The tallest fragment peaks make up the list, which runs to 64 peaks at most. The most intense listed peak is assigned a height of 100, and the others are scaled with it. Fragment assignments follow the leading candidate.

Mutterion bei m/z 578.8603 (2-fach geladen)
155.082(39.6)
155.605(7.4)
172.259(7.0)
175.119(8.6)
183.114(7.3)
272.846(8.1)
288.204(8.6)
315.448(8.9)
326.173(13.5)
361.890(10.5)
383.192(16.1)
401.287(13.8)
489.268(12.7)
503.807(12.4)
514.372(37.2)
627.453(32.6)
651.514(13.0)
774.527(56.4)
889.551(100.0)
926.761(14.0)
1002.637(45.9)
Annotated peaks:
155.082,b2
175.119,y1
288.204,y2
326.173,PLD internal
383.192,b4
401.287,y3
489.268,LDFI internal
514.372,y4
627.453,y5
774.527,y6
889.551,y7
1002.637,y8
Candidate: GPLDFILILR, probability 0.99
PTMs: none
Formula: C56H93N13O13
Calculated mass: 1155.7016 Da
Matched intensity: 81%
Stretches of unproven order: G1-P2

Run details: The sample analysed here came from Arabidopsis thaliana. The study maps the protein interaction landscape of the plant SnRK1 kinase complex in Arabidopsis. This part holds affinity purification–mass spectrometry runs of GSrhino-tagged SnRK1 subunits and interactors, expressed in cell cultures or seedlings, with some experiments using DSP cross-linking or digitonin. Digestion of the proteins employed trypsin.